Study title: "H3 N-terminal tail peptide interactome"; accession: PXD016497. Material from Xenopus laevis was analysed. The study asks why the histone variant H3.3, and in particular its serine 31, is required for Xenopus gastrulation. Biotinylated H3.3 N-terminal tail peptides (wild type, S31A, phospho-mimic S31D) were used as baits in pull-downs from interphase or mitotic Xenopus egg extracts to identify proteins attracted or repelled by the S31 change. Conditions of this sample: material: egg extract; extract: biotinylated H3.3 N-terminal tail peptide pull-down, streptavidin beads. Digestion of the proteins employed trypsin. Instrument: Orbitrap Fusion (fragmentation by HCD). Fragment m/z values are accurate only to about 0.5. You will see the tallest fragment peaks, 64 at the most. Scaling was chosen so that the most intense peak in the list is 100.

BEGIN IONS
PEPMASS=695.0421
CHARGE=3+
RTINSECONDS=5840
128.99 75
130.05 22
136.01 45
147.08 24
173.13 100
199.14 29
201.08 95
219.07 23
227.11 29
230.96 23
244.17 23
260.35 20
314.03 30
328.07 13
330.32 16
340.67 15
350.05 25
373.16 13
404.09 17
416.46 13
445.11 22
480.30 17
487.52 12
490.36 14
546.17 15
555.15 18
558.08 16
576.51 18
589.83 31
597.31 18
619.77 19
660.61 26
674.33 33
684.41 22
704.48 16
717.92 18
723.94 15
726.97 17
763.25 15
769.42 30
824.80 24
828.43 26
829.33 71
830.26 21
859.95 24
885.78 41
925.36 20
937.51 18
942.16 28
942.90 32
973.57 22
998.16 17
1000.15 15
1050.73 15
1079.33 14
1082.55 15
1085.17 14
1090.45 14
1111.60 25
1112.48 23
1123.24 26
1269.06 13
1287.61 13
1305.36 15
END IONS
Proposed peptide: SLLLSDESQHDLLMQLLK (almost certain)
Modifications: none; Chemical formula: C91H155N23O30S; Theoretical neutral mass: 2082.1031 Da; Precursor error: +0.7 ppm; Measured neutral mass: 2082.104 Da; Residues whose order the peaks leave open: S1-L2, S5-S8, Q9-H10, D11-Q15
Marked peaks: 147.08 is y1 +K, 260.35 is y2 +L, 373.16 is y3 +L, 973.57 is y8, 619.77 is y10++ +QH, 829.33 is y14++, 885.78 is y15++ +L, 942.16 is y16++ +L, 201.08 is b2 +SL, 314.03 is b3 +L, 128.99 is y1-H2O, 173.13 is a2, 487.52 is b9++ or y8++